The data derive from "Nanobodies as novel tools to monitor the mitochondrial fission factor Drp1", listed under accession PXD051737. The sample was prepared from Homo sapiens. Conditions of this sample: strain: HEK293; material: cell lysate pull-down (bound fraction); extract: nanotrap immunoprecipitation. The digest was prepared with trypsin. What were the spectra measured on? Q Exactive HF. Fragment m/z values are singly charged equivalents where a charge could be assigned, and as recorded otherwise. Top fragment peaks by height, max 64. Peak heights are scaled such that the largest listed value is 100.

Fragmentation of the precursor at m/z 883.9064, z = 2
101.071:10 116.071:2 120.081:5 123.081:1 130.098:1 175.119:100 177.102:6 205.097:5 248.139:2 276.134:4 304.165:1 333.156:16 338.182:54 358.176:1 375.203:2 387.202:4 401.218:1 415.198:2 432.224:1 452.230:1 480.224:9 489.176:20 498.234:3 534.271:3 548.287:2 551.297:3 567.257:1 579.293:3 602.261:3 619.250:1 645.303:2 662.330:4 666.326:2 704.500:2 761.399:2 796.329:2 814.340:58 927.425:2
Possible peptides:
- GFQFVSSSLPDIC[Trioxidation]YR	strong
Explained intensity: 90%
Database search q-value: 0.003
From protein: CCHC-type zinc finger nucleic acid binding protein (CNBP, P62633)
Residues: 42-56
Neutral mass: 1765.798 Da
Residues whose order the peaks leave open: G1-F2, P10-D11
Fragment ions:
101.071  imm(Q)
120.081  imm(F)
175.119  y1
177.102  a2
205.097  b2
248.139  int FQ-CO
276.134  int FQ
333.156  b3
338.182  y2
375.203  int QFV
452.230  a4
480.224  b4
489.176  y3
551.297  a5
579.293  b5
602.261  y4
666.326  b6
796.329  y6-H2O
814.340  y6
927.425  y7